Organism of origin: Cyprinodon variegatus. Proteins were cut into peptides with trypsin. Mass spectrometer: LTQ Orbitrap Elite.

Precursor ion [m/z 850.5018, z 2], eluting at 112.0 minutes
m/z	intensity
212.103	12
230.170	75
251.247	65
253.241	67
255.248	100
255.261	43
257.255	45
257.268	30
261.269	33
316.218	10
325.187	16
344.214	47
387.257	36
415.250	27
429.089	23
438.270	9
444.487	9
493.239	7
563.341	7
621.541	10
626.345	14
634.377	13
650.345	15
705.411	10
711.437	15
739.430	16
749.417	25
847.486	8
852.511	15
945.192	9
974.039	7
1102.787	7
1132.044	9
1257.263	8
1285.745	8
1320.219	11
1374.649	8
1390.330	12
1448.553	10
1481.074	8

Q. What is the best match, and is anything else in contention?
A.
1) (tmt)-NAPNLLVVC(cam)NK(tmt) (confidence 99%)

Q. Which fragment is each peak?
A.
- 230.170: whole tag
- 316.218: a1
- 325.187: int(PNL)
- 344.214: b1
- 387.257: a2
- 415.250: b2
- 438.270: int(PNLL)
- 626.345: b4
- 650.345: y3
- 711.437: a5
- 739.430: b5
- 749.417: y4
- 852.511: b6
- 1285.745: y9

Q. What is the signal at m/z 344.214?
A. m/z 344.214 is b1: the first residue (N), charge 1+.

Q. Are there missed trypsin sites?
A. None were missed.